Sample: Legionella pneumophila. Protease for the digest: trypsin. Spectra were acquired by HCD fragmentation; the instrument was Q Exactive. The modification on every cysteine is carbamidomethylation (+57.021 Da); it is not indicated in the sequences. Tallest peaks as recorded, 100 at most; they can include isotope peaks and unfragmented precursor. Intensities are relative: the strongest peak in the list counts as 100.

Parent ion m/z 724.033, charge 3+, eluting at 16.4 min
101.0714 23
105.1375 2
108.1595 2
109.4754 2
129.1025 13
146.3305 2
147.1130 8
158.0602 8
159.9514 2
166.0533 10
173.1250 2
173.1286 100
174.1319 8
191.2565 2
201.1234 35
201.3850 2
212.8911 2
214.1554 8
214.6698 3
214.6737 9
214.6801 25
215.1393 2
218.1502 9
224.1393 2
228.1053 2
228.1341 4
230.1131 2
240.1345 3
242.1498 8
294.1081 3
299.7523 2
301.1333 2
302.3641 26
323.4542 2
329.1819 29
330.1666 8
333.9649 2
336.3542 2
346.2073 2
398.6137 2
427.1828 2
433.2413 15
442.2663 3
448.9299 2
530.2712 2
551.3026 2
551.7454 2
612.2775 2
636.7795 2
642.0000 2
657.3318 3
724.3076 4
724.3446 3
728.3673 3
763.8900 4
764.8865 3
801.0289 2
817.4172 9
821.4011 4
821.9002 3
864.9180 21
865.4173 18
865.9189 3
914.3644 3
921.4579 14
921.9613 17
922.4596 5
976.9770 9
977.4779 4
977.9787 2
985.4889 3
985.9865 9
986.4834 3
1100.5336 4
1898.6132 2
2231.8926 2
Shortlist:
- TVQLSN[Deamidated]AAAGRPADNGNVSQAK (high)
Mods: deamidation on N6
Formula: C88H148N30O34
Theoretical neutral mass: 2169.0774 Da
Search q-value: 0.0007
Fragment annotation: y1 = 147.11, y2 = 218.15, y3 = 346.21, y4 = 433.24, y8 = 817.42, y11 = 1100.53, y13++ = 657.33, y15++ = 728.37, y16++ = 763.89, y17++ = 821.40, y18++ = 864.92, y19++ = 921.46, y20++ = 985.49, b2 = 201.12, b3 = 329.18, b4 = 442.27, b20++ = 976.98, y1-H2O = 129.10, a2 = 173.13, int. QL-CO = 214.16, int. VQ = 228.13, int. QL = 242.15, Imm-Q = 101.07, a2 isotope = 174.13, y17++ isotope = 821.90, y18++ isotope = 865.42, y18++ 2nd isotope = 865.92, y19++ isotope = 921.96, y19++ 2nd isotope = 922.46, b20++ isotope = 977.48, b20++ 2nd isotope = 977.98